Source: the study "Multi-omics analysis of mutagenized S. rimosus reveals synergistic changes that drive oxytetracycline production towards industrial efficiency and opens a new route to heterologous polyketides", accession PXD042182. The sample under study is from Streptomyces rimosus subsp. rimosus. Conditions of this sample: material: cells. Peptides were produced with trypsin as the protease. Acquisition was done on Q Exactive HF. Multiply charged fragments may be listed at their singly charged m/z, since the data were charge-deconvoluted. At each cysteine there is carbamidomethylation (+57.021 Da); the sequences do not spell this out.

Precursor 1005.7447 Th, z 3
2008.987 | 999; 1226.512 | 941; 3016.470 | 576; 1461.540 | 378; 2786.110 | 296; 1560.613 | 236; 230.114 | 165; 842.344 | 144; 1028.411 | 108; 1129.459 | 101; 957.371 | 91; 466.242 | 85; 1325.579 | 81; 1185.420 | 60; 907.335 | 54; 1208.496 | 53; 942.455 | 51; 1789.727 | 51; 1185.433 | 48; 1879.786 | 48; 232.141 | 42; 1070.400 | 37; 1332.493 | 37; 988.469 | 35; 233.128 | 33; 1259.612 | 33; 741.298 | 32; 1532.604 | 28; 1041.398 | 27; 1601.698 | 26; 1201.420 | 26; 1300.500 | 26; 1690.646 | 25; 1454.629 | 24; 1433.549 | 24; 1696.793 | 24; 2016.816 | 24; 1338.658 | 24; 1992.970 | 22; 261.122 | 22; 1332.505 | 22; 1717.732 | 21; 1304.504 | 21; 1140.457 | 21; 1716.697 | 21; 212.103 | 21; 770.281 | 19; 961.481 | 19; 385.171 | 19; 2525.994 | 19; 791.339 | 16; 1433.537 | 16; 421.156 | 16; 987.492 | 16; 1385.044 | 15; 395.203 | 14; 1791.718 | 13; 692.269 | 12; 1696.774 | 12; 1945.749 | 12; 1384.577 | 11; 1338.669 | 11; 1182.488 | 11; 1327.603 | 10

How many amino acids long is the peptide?
25 amino acid residues.

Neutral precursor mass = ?
The m/z less the proton mass (1.00728), all multiplied by 3, is 3014.212 Da.

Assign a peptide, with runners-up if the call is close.
TQPYCGYEHYDFEVPTADTCDAYGR
Estimated probability: 0.99

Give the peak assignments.
- 212.103: b2-18
- 230.114: b2
- 232.141: y2
- 233.128: internal-PY-28
- 261.122: internal-PY
- 385.171: internal-PTAD
- 395.203: y3
- 421.156: internal-PYC
- 466.242: y4
- 741.298: y6
- 770.281: internal-PYCGYE
- 842.344: y7
- 957.371: y8
- 1028.411: y9
- 1129.459: y10
- 1208.496: y11-18
- 1226.512: y11
- 1325.579: y12
- 1385.044: y23-17(2+)
- 1454.629: y13
- 1601.698: y14
- 1690.646: b13
- 1716.697: y15
- 1789.727: b14
- 1879.786: y16
- 2016.816: y17
- 2525.994: y21
- 2786.110: y23